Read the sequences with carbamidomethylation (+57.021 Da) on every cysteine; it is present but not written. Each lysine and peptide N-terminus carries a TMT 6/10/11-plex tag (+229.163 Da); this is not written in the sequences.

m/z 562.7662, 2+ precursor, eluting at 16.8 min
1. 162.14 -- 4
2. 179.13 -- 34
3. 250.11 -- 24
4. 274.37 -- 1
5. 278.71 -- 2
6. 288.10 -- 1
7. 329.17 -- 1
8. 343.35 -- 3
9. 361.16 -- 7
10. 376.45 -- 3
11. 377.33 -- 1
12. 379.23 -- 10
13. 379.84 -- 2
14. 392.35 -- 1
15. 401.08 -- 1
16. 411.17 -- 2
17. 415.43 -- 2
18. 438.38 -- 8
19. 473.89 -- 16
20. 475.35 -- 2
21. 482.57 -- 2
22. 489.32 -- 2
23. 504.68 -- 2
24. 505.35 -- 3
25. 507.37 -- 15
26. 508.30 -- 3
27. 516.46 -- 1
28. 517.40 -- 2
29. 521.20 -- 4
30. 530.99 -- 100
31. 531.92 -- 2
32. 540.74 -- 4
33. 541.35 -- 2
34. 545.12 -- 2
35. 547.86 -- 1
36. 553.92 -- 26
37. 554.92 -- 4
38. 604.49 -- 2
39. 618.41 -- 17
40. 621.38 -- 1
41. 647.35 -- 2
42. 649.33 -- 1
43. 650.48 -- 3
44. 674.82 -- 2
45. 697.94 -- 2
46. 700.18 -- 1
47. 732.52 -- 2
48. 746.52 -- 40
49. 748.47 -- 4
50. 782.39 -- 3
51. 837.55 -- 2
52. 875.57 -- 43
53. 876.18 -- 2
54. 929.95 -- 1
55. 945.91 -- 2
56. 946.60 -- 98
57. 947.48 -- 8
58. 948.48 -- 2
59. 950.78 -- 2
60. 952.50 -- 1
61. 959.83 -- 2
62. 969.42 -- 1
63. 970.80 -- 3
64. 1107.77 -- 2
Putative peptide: M[Oxidation]QLQEAC
Match confidence: secure
Alternatives: none close
Mods: oxidation on M1
Precursor mass error: -2.3 ppm
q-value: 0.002
Measured neutral mass: 1123.518 Da
Matched peaks:
162.14: y1-17
179.13: y1
250.11: y2
361.16: y3-18
379.23: y3
489.32: y4-18
505.35: b2
507.37: y4
508.30: y4 13C
553.92: prec-18^2+
618.41: b3
746.52: b4
748.47: y6
875.57: b5
946.60: b6
947.48: b6 13C

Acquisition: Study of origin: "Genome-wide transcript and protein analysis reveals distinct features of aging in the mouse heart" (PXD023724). Organism(s): Mus musculus. Whole hearts lysed in SDS buffer, reduced/alkylated, methanol/chloroform precipitated, Lys-C/trypsin digested, TMT 10-plex labelled, basic reversed-phase fractionated into 24 fractions, LC-MS/MS on Orbitrap Fusion. Sample details: strain: Diversity Outbred; material: heart; mixed in run: 10 mice of ages 6, 12 and 18 months, both sexes. For digestion, trypsin was used. Instrument: Orbitrap Fusion, CID. Low-resolution MS/MS; allow 0.5 m/z on fragment masses.